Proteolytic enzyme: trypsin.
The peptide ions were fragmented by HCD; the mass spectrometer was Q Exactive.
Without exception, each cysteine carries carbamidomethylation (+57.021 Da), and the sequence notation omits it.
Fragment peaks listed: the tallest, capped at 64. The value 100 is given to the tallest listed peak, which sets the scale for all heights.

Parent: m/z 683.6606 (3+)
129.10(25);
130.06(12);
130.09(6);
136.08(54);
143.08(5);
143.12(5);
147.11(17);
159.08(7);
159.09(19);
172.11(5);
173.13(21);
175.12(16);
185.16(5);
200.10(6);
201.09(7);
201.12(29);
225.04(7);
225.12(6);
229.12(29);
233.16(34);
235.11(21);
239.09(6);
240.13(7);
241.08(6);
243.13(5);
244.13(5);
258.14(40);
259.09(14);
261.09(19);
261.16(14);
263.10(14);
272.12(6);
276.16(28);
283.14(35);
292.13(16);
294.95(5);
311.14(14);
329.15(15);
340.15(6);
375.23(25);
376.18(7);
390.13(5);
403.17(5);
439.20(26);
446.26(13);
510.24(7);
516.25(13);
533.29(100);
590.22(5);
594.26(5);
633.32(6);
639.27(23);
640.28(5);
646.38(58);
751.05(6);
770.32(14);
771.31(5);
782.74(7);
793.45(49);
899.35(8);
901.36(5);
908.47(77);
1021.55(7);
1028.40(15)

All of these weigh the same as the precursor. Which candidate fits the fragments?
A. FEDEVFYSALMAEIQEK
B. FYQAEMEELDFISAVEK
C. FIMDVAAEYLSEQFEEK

Best fit: B
Number of matched b and y ions: 2 for A, 16 for B and 3 for C.

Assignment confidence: secure, 99%
Ions assigned:
- 129.10: y1-18
- 130.09: y1-17
- 136.08: Y immonium
- 147.11: y1
- 159.08: int(SA)
- 172.11: int(QA-28)
- 173.13: int(IS-28)
- 200.10: int(QA)
- 201.09: int(AE)
- 201.12: int(IS)
- 225.12: int(EL-18)
- 229.12: int(LD)
- 233.16: int(FI-28)
- 235.11: int(DF-28)
- 241.08: int(EE-18)
- 243.13: int(EL)
- 258.14: y2-18
- 259.09: int(EE)
- 261.09: int(EM)
- 261.16: int(FI)
- 263.10: int(DF)
- 276.16: y2
- 283.14: a2
- 292.13: int(YQ)
- 311.14: b2
- 329.15: int(QAE)
- 375.23: y3
- 376.18: int(LDF)
- 390.13: int(EME)
- 439.20: b3
- 446.26: y4
- 510.24: b4
- 533.29: y5
- 639.27: b5
- 646.38: y6
- 770.32: b6
- 793.45: y7
- 899.35: b7
- 908.47: y8
- 1021.55: y9
- 1028.40: b8